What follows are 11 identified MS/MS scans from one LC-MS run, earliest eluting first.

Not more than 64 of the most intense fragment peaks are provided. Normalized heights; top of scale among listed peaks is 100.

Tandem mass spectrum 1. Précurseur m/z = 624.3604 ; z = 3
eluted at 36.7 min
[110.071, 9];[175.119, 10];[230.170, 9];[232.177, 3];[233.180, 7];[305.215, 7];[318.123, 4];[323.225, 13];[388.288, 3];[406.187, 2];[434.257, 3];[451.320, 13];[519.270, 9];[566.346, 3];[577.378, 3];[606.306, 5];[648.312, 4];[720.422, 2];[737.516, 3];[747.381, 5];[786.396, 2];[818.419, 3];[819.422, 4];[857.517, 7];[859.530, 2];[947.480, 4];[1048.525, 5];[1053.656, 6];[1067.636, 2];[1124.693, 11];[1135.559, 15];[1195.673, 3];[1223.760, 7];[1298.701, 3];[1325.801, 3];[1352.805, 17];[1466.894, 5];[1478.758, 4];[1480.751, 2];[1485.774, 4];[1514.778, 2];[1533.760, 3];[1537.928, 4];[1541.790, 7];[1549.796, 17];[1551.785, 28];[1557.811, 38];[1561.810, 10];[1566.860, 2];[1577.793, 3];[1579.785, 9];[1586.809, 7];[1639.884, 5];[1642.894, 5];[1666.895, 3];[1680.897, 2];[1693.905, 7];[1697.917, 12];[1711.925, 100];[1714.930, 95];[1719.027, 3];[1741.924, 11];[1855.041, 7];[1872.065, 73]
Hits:
* (+304.21)-K(+304.21)STQAVELAC(+57.02)R 90%
Peak labels: 175.119 is y1+; 406.187 is y3+; 519.270 is y4+; 648.312 is y5+; 747.381 is y6+; 818.419 is y7+; 737.516 is b1+; 1053.656 is b4+; 1124.693 is b5+; 1223.760 is b6+; 1352.805 is b7+; 318.123 is y2-NH3+; 305.215 is intact tag

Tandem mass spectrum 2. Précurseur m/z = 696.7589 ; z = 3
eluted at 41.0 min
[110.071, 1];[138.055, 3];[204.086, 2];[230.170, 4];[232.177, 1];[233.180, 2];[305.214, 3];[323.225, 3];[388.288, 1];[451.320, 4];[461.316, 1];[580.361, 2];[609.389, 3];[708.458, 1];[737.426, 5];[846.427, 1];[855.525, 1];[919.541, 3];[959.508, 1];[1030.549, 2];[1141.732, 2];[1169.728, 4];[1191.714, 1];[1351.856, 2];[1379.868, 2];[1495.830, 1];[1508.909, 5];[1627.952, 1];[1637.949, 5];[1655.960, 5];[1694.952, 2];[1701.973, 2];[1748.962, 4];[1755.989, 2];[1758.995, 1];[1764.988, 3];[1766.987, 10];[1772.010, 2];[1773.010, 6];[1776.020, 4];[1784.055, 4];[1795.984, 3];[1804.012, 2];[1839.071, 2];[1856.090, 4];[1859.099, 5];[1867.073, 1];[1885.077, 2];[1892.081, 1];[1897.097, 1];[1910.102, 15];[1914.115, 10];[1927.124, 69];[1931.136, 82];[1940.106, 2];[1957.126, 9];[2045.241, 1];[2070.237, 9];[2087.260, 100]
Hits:
* (+304.21)-RFEK(+304.21)PLEEK(+304.21) 90%
Peak labels: 451.320 is y1+; 580.361 is y2+; 919.541 is y5+; 1627.952 is y8+; 461.316 is b1+; 737.426 is b3+; 1169.728 is b4+; 1379.868 is b6+; 1508.909 is b7+; 1637.949 is b8+; 1141.732 is a4+; 305.214 is intact tag

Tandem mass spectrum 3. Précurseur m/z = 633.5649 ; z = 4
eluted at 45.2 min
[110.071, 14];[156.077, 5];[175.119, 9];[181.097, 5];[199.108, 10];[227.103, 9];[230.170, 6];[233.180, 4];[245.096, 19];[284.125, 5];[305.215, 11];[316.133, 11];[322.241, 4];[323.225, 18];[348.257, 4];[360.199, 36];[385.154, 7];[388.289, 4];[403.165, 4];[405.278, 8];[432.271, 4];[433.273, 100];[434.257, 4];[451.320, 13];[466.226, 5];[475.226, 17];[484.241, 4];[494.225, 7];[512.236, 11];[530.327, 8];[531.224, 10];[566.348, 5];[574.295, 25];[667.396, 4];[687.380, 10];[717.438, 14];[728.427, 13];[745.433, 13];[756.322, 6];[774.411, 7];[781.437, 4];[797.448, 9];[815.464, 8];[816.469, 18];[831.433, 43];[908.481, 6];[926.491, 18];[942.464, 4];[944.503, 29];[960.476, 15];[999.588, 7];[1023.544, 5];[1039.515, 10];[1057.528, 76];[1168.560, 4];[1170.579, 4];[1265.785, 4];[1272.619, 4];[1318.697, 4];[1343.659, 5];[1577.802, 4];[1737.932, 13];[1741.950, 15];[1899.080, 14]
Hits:
* (+304.21)-QPPTSEPM(+15.99)ASQPEGSLVDGQR 99%
Peak labels: 175.119 is y1+; 360.199 is y3+; 475.226 is y4+; 574.295 is y5+; 687.380 is y6+; 774.411 is y7+; 831.433 is y8+; 960.476 is y9+; 1057.528 is y10+; 1272.619 is y12+; 1343.659 is y13+; 433.273 is b1+; 530.327 is b2+; 728.427 is b4+; 815.464 is b5+; 944.503 is b6+; 942.464 is y9-H2O+; 1039.515 is y10-H2O+; 1168.560 is y11-NH3+; 797.448 is b5-H2O+; 926.491 is b6-H2O+; 1023.544 is b7-H2O+; 1170.579 is b8-H2O+; 405.278 is a1+; 181.097 is int(PT-H2O); 199.108 is int(PT); 227.103 is int(EP); 245.096 is int(PM(+15.99)); 284.125 is int(PEG); 316.133 is int(PM(+15.99)A); 403.165 is int(PM(+15.99)AS); 484.241 is int(PEGSL); 512.236 is int(PPTSE); 531.224 is int(PM(+15.99)ASQ); 305.215 is intact tag

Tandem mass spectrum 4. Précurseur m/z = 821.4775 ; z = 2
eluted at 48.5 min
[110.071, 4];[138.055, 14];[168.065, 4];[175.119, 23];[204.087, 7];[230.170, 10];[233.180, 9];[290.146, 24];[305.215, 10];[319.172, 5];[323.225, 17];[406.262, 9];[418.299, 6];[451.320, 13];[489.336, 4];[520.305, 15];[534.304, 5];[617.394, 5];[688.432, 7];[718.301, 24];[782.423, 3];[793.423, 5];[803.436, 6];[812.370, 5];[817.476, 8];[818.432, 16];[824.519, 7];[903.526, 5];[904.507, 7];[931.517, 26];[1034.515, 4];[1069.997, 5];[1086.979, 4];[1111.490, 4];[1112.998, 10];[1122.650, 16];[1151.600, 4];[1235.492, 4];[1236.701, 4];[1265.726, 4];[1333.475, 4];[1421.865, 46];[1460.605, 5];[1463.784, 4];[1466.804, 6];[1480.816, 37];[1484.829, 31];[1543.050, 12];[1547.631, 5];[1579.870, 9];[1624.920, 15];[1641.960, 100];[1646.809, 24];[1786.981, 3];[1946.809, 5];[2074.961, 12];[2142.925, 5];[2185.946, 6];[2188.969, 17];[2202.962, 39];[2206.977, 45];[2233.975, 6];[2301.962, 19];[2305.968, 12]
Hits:
* (+304.21)-TNPSNLPYK(+304.21) 90%
Peak labels: 451.320 is y1+; 824.519 is y4+; 1122.650 is y7+; 1236.701 is y8+; 406.262 is b1+; 520.305 is b2+; 818.432 is b5+; 931.517 is b6+; 903.526 is a6+; 305.215 is intact tag

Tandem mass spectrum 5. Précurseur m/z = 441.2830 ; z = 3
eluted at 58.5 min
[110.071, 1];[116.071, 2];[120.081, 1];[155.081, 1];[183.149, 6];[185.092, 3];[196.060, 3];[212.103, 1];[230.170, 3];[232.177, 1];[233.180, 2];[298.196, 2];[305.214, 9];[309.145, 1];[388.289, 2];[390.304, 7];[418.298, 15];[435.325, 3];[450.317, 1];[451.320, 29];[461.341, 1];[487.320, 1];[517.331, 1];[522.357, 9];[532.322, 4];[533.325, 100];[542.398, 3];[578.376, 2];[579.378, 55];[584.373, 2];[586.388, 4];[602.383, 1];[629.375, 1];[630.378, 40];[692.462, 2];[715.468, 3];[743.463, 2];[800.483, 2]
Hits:
* (+304.21)-LDPIGAK(+304.21) 99%
Peak labels: 451.320 is y1+; 522.357 is y2+; 579.378 is y3+; 692.462 is y4+; 418.298 is b1+; 533.325 is b2+; 630.378 is b3+; 743.463 is b4+; 800.483 is b5+; 390.304 is a1+; 602.383 is a3+; 715.468 is a4+; 305.214 is intact tag

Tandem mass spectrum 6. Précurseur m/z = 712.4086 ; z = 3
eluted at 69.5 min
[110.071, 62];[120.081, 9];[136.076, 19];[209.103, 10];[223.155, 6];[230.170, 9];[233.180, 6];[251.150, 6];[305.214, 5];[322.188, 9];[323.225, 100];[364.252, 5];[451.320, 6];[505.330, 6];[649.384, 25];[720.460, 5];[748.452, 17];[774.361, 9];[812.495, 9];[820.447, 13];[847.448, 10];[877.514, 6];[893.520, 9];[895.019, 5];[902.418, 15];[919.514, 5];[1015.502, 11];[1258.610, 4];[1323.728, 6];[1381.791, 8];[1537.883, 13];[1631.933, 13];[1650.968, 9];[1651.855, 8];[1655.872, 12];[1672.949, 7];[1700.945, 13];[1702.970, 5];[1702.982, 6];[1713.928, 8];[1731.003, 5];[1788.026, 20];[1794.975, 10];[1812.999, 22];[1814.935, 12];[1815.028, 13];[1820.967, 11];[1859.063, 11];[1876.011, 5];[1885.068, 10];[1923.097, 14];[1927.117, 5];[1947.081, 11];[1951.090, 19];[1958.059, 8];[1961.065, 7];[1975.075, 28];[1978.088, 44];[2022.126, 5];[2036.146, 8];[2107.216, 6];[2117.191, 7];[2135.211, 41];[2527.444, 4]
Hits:
* (+304.21)-SISGVYVQNK(+304.21)EFR 90%
Peak labels: 322.188 is y2+; 505.330 is b2+; 649.384 is b4+; 748.452 is b5+; 364.252 is a1+; 720.460 is a5+; 2135.211 is p+; 120.081 is Imm-F; 136.076 is Imm-Y; 305.214 is intact tag

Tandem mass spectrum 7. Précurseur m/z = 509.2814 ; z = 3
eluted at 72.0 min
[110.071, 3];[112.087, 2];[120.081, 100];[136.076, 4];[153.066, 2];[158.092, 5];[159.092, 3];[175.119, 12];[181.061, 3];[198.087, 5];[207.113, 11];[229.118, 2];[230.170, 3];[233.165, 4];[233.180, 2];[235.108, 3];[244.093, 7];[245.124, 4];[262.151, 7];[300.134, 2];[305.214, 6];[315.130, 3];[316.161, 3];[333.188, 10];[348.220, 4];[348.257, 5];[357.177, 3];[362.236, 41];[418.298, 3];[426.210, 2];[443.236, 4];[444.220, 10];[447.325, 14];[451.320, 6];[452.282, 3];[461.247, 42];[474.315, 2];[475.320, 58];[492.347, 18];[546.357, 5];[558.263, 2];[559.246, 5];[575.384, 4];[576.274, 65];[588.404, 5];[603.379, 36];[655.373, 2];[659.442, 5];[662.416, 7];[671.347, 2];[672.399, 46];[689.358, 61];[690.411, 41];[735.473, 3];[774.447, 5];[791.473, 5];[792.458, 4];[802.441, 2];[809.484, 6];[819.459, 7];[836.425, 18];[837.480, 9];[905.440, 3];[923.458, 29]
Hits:
* (+304.21)-GLQSFLDQASR 99%
Peak labels: 175.119 is y1+; 262.151 is y2+; 333.188 is y3+; 461.247 is y4+; 576.274 is y5+; 689.358 is y6+; 836.425 is y7+; 923.458 is y8+; 362.236 is b1+; 475.320 is b2+; 603.379 is b3+; 690.411 is b4+; 837.480 is b5+; 158.092 is y1-NH3+; 245.124 is y2-NH3+; 316.161 is y3-NH3+; 443.236 is y4-H2O+; 444.220 is y4-NH3+; 558.263 is y5-H2O+; 559.246 is y5-NH3+; 671.347 is y6-H2O+; 905.440 is y8-H2O+; 672.399 is b4-H2O+; 447.325 is a2+; 575.384 is a3+; 662.416 is a4+; 809.484 is a5+; 207.113 is int(SF-CO); 229.118 is int(LD); 235.108 is int(SF); 244.093 is int(DQ); 315.130 is int(DQA); 357.177 is int(LDQ); 112.087 is Imm-R-NH3; 120.081 is Imm-F; 305.214 is intact tag

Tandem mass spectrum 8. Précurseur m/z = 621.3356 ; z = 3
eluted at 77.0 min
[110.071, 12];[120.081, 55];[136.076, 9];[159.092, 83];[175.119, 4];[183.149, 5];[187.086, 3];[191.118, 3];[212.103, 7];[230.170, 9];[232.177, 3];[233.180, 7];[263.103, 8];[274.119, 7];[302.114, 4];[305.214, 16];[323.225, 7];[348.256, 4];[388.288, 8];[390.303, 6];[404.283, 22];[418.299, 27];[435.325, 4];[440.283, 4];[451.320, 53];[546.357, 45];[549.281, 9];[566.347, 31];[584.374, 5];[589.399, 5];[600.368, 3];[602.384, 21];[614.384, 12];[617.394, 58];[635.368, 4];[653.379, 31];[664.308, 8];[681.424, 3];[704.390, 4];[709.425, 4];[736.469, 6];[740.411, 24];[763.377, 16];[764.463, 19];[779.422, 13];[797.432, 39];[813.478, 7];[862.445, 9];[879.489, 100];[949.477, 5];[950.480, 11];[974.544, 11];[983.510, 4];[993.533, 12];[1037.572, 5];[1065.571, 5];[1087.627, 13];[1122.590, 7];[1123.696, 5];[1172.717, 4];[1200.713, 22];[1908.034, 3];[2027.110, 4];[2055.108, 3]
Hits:
* (+304.21)-LQAFDWGSSDK(+304.21) 99%
Peak labels: 451.320 is y1+; 566.347 is y2+; 653.379 is y3+; 740.411 is y4+; 797.432 is y5+; 983.510 is y6+; 418.299 is b1+; 546.357 is b2+; 617.394 is b3+; 764.463 is b4+; 879.489 is b5+; 1065.571 is b6+; 1122.590 is b7+; 635.368 is y3-H2O+; 779.422 is y5-H2O+; 600.368 is b3-NH3+; 390.303 is a1+; 589.399 is a3+; 736.469 is a4+; 1037.572 is a6+; 263.103 is int(FD); 274.119 is int(DW-CO); 302.114 is int(DW); 120.081 is Imm-F; 159.092 is Imm-W; 305.214 is intact tag
Apparently also in the isolation window: (+304.21)-VPTPNVSVVDLTC(+57.02)R [z=3] - 175.119 is y1+; 549.281 is y4+; 602.384 is b3+; 664.308 is y5+; 763.377 is y6+; 813.478 is b5+; 862.445 is y7+; 949.477 is y8+

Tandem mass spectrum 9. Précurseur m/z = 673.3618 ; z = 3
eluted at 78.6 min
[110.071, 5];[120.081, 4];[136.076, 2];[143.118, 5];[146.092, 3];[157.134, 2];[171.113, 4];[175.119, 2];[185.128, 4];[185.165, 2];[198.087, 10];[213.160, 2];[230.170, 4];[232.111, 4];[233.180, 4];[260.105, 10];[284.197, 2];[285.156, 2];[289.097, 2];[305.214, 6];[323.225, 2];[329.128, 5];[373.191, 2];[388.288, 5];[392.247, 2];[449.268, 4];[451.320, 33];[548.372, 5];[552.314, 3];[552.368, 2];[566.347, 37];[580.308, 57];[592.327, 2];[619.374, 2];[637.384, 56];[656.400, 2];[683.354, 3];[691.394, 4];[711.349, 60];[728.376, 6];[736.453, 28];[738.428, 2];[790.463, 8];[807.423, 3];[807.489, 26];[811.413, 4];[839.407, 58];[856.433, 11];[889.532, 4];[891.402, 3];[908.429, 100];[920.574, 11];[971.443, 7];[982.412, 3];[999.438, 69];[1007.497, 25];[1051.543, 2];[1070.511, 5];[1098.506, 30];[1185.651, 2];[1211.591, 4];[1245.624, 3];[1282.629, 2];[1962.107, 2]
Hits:
* (+304.21)-SGMMQC(+57.02)VIAVADK(+304.21) 99%
Peak labels: 451.320 is y1+; 566.347 is y2+; 637.384 is y3+; 736.453 is y4+; 807.489 is y5+; 920.574 is y6+; 392.247 is b1+; 449.268 is b2+; 580.308 is b3+; 711.349 is b4+; 839.407 is b5+; 999.438 is b6+; 1098.506 is b7+; 1211.591 is b8+; 1282.629 is b9+; 619.374 is y3-H2O+; 790.463 is y5-NH3+; 982.412 is b6-NH3+; 552.314 is a3+; 683.354 is a4+; 811.413 is a5+; 971.443 is a6+; 1070.511 is a7+; 143.118 is int(AV-CO); 157.134 is int(IA-CO); 171.113 is int(AV); 185.128 is int(IA); 185.165 is int(VI-CO); 213.160 is int(VI); 232.111 is int(MQ-CO); 260.105 is int(MQ); 284.197 is int(VIA); 289.097 is int(QC(+57.02)); 373.191 is int(C(+57.02)VI); 305.214 is intact tag

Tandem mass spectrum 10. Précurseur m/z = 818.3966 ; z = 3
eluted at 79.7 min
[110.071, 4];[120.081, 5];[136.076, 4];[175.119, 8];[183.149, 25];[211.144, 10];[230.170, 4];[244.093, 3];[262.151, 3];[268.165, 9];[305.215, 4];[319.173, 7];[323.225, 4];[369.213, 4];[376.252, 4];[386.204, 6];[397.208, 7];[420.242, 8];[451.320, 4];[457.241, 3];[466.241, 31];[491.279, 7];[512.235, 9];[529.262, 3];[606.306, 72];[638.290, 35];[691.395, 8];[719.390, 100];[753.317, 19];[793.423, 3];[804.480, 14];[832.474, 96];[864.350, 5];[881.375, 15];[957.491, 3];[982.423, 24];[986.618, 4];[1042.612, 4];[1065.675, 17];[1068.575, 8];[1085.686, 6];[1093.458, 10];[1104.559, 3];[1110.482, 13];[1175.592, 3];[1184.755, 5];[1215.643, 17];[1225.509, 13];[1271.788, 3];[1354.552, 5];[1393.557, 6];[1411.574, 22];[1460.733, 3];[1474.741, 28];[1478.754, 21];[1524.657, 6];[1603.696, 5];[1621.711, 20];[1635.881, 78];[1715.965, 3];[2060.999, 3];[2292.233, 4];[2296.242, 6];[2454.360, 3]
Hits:
* (+304.21)-ADDLLPLGEDQTQDGDFGSR 99%
Peak labels: 175.119 is y1+; 262.151 is y2+; 319.173 is y3+; 466.241 is y4+; 638.290 is y6+; 753.317 is y7+; 881.375 is y8+; 982.423 is y9+; 1110.482 is y10+; 1225.509 is y11+; 1354.552 is y12+; 1411.574 is y13+; 1524.657 is y14+; 1621.711 is y15+; 376.252 is b1+; 491.279 is b2+; 606.306 is b3+; 719.390 is b4+; 832.474 is b5+; 1042.612 is b7+; 864.350 is y8-NH3+; 1093.458 is y10-NH3+; 1393.557 is y13-H2O+; 1603.696 is y15-H2O+; 691.395 is a4+; 804.480 is a5+; 183.149 is int(LP-CO); 211.144 is int(LP); 244.093 is int(DQ); 268.165 is int(PLG); 397.208 is int(PLGE); 512.235 is int(PLGED); 120.081 is Imm-F; 305.215 is intact tag

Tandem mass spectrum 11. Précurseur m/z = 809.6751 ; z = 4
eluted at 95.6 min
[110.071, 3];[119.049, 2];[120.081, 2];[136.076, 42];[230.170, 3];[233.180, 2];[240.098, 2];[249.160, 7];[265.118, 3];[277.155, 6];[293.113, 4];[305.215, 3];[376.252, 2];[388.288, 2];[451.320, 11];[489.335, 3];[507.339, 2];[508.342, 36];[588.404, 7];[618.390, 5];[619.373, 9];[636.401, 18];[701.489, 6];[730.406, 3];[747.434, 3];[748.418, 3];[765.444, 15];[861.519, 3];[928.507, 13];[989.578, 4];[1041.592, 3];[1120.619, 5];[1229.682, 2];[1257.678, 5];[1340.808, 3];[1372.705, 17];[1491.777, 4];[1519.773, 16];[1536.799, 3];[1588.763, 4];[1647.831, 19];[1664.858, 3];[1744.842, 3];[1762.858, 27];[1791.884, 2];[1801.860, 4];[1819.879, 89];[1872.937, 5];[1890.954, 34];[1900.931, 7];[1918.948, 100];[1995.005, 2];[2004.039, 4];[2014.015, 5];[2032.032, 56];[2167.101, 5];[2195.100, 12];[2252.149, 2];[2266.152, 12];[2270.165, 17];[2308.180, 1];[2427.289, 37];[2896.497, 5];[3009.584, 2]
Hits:
* (+304.21)-ALVLC(+57.02)QMHDFQDGVLYLYEQGK(+304.21) 99%
Peak labels: 451.320 is y1+; 508.342 is y2+; 636.401 is y3+; 765.444 is y4+; 928.507 is y5+; 1041.592 is y6+; 376.252 is b1+; 489.335 is b2+; 588.404 is b3+; 701.489 is b4+; 861.519 is b5+; 989.578 is b6+; 1120.619 is b7+; 1257.678 is b8+; 1372.705 is b9+; 1519.773 is b10+; 1647.831 is b11+; 1762.858 is b12+; 1819.879 is b13+; 1918.948 is b14+; 2032.032 is b15+; 2195.100 is b16+; 2308.180 is b17+; 618.390 is y3-H2O+; 619.373 is y3-NH3+; 747.434 is y4-H2O+; 748.418 is y4-NH3+; 1744.842 is b12-H2O+; 1801.860 is b13-H2O+; 1900.931 is b14-H2O+; 2014.015 is b15-H2O+; 1229.682 is a8+; 1491.777 is a10+; 1791.884 is a13+; 1890.954 is a14+; 2004.039 is a15+; 2167.101 is a16+; 249.160 is int(LY-CO); 265.118 is int(YE-CO); 277.155 is int(LY); 293.113 is int(YE); 110.071 is Imm-H; 120.081 is Imm-F; 136.076 is Imm-Y; 305.215 is intact tag

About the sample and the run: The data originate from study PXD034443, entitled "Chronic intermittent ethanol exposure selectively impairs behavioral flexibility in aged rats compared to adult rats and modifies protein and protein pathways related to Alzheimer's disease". The sample was obtained from Rattus norvegicus. Proteolysis: trypsin. MS instrument: Q Exactive HF.